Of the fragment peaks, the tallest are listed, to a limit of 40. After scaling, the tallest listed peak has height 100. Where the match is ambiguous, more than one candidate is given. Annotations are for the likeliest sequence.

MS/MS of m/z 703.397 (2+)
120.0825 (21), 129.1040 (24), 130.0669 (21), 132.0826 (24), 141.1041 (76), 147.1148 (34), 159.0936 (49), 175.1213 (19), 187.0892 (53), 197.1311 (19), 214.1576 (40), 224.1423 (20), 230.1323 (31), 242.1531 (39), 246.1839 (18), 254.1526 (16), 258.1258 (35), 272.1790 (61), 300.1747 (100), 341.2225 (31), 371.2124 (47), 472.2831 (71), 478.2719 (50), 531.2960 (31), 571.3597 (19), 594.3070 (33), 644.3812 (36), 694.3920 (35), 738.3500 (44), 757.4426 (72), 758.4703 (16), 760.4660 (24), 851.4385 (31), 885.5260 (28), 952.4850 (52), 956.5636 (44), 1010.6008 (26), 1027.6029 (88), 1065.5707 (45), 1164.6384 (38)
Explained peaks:
175.12 y1
214.16 a2
224.14 b2-H2O
242.15 b2
341.22 b3
371.21 y3-H2O
694.39 parent-H2O 2+
738.35 y6
851.44 y7
952.49 y8
1065.57 y9
1164.64 y10
Top hit: QLVLTIYEGVDR (very strong)
PTMs: none | Chemical formula: C63H104N16O20 | Theoretical neutral mass: 1404.7613 Da | Explained intensity: 28% | Cleavages seen: 6 of 11 | Measured neutral mass: 1404.779 Da

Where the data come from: Digestion protease: trypsin. Precursors were fragmented using HCD; instrument: Q Exactive HF-X.